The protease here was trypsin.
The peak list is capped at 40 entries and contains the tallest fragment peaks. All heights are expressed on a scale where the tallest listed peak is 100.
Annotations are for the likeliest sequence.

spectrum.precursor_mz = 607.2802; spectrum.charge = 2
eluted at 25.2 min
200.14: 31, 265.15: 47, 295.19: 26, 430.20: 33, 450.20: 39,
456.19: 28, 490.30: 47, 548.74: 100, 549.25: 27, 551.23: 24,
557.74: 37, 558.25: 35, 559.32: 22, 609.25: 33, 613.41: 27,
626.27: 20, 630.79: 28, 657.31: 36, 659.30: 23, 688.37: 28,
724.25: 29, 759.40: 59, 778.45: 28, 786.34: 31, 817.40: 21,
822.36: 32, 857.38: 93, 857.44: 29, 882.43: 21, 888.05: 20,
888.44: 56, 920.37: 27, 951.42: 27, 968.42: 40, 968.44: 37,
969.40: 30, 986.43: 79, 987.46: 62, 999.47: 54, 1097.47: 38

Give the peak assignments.
- y(4), 490.30
- y(5), 657.31
- y(6), 786.34
- y(7), 857.38
- y(8), 986.43
- y(9)^2, 557.74
- b(6), 724.25
- b(8), 920.37
- y(5)-98, 559.32
- y(6)-98, 688.37
- y(7)-98, 759.40
- y(8)-98, 888.44
- y(8)-18, 968.42
- y(8)-17, 969.40
- y(9)-17, 1097.47
- y(9)-18^2, 548.74
- a(2), 200.14

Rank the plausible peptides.
VQEAES[+79.9663]PVFK
Estimated confidence: confident

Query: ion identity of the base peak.
The identity of the m/z 548.74 peak is y(9)-18^2: the last 9 residues (QEAESPVFK), charge 2+ after loss of water.

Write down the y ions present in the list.
y4, y5, y6, y7, y8 and y9.

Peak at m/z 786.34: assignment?
The identity of the m/z 786.34 peak is y(6): the last 6 residues (ESPVFK), charge 1+.

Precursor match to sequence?
Calculation gives m/z 607.2787, hence an error of +2.5 ppm.